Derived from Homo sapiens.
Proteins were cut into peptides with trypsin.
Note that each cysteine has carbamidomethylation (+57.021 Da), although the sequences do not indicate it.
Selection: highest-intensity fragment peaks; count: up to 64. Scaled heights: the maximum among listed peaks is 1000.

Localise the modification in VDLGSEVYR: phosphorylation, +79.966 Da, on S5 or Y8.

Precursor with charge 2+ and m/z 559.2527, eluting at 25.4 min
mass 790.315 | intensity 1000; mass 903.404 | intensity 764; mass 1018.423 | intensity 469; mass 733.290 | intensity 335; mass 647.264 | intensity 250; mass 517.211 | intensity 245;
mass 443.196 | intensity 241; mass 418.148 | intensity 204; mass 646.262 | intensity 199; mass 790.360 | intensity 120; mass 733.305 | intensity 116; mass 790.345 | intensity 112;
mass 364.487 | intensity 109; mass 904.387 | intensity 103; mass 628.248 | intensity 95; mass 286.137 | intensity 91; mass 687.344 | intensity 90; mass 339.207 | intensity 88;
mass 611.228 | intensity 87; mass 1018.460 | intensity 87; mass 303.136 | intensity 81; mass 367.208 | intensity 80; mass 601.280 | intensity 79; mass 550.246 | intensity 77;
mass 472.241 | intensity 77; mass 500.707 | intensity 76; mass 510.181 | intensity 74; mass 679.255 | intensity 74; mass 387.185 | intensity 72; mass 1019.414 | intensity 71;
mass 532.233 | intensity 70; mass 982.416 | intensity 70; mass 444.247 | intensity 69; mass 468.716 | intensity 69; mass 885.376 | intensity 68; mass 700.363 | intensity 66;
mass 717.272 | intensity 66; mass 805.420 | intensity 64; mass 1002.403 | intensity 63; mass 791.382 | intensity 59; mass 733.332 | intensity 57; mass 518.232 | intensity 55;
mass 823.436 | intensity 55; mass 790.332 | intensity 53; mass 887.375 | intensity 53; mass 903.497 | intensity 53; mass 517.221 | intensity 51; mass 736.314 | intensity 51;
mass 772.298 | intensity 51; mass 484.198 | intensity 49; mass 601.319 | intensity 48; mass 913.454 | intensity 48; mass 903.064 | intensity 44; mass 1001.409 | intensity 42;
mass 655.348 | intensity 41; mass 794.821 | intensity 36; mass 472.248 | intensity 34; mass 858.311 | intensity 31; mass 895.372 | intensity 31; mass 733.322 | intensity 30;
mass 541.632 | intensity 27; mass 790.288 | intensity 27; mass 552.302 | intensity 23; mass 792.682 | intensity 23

y2 at 418.148, b6 at 601.280 and y4 at 646.262 can be explained by Y8 but not by S5. Modified at Y8: VDLGSEVY[+79.9663]R.

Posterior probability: 0.99
Marked peaks: {"y2": 418.148, "y3": 517.221, "y4": 646.262, "y5": 733.290, "y6": 790.315, "y7": 903.404, "y8": 1018.423, "b5": 472.241, "b6": 601.280, "b7": 700.363, "y4-H2O": 628.248, "y6-H2O": 772.298, "y7-H2O": 885.376, "y7-H2O++": 443.196, "y8-NH3": 1001.409, "y8-H2O++": 500.707, "a5": 444.247, "p-H2O++": 550.246, "int. LGSE": 387.185}